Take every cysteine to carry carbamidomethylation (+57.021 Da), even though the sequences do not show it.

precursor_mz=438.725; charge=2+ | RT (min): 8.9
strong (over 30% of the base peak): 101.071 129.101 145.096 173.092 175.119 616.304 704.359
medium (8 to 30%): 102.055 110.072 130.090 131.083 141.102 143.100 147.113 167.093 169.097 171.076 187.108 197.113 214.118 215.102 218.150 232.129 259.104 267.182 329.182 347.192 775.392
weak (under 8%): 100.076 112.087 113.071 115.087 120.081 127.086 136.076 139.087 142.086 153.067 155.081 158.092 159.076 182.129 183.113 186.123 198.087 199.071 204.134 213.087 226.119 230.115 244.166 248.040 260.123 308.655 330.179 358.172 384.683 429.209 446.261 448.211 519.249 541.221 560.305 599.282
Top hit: TASGNVEAK (confident)
Modifications: none; Calculated mass: 875.4349 Da; Intensity explained: 43%; Bonds covered: 8 of 8; Protein: Metastasis-associated protein MTA3 (MTA3, Q9BTC8); Residues: 33-41; Species: Homo sapiens; Order not fixed by the main ion series: none
Fragment annotation: [(145.096, "a(2)+"), (129.101, "y(1)-H2O+"), (173.092, "b(2)+"), (704.359, "y(7)+"), (147.113, "y(1)+"), (218.150, "y(2)+"), (259.104, "int. SGN"), (329.182, "y(3)-H2O+"), (102.055, "imm E"), (232.129, "a(3)+"), (347.192, "y(3)+"), (775.392, "y(8)+"), (260.123, "b(3)+"), (358.172, "int. SGNV"), (155.081, "b(2)-H2O+"), (446.261, "y(4)+"), (560.305, "y(5)+")]

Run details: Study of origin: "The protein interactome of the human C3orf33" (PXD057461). The material is from Homo sapiens. The digestion used trypsin. Acquisition instrument: Q Exactive.